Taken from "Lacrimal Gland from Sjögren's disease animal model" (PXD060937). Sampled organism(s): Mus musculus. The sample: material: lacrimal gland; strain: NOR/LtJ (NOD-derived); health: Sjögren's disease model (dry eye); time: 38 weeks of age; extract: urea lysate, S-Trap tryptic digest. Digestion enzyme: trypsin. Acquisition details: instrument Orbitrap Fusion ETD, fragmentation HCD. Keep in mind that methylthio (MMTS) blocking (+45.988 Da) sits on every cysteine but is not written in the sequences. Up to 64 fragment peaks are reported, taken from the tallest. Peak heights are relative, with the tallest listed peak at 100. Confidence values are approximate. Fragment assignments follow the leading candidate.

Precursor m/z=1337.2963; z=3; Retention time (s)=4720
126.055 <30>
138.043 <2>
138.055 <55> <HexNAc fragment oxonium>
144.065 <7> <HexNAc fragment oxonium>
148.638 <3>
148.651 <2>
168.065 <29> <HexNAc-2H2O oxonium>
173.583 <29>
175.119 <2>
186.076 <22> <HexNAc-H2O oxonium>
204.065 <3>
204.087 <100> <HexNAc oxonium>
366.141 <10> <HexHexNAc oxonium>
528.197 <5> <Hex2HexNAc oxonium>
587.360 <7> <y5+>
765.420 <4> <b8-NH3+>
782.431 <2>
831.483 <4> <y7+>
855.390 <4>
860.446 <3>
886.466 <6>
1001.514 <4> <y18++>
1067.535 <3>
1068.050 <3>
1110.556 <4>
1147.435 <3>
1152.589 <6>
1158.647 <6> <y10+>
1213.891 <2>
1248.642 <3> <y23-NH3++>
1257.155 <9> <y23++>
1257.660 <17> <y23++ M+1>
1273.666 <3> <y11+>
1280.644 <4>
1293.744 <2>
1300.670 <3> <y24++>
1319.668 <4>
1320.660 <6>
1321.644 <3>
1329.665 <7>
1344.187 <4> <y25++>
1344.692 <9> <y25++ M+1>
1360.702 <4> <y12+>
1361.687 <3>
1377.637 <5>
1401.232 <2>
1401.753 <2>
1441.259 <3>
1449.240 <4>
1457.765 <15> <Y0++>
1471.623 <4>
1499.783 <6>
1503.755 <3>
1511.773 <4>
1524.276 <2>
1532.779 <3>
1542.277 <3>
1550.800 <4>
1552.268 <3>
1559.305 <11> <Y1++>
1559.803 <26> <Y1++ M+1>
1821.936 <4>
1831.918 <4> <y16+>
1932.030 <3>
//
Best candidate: N[Glycan:HexNAc3Hex3]LSSPLGLMAVNEEVSDNGRPFPPFVK
Confidence: fairly confident
PTMs: an N-glycan of composition HexNAc3Hex3 on N1
Elemental formula: C172H273N37O70S
Calculated mass: 4008.8661 Da
Matched intensity: 65%
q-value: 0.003
From protein: Lactoperoxidase (Lpo, Q5SW46)
Position in protein: 320-346
Taxon: Mus musculus
Observed mass: 4008.867 Da
Order not fixed by the main ion series: N1-L2, P5-M9, A10-V11, N12-V15, N18-R20, P21-F22, P23-K27